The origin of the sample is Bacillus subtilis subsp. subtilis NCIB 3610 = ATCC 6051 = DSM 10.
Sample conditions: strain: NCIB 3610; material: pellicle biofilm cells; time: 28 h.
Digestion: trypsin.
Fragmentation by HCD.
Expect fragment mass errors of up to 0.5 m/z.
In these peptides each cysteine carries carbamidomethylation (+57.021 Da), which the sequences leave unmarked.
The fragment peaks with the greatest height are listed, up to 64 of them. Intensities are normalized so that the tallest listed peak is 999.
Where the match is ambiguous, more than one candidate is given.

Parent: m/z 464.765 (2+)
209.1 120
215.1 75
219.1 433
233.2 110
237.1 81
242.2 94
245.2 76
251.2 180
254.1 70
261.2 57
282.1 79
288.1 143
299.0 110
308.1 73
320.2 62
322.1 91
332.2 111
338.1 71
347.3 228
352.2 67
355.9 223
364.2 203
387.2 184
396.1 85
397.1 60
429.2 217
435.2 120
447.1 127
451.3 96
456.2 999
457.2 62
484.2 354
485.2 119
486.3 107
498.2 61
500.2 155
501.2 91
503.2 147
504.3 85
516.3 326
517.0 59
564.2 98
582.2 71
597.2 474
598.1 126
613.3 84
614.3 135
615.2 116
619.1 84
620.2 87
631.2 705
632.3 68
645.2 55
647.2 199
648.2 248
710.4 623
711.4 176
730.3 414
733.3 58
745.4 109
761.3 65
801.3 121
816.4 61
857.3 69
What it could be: {"AFLLHAEK": "95%"}
Mods: none; Chemical formula: C44H69N11O11; Explained intensity: 27%; Backbone bonds with an ion: 5 of 7; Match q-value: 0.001; Organism: Bacillus subtilis; Precursor neutral mass: 927.515 Da; Residues the ladder does not order: A6-K8
What each peak is:
b2	219.1
b3	332.2
y7²⁺	429.2
y4	484.2
y4 13C	485.2
b5-H2O	564.2
b5	582.2
y5	597.2
y5 13C	598.1
y6	710.4
y6 13C	711.4
y7	857.3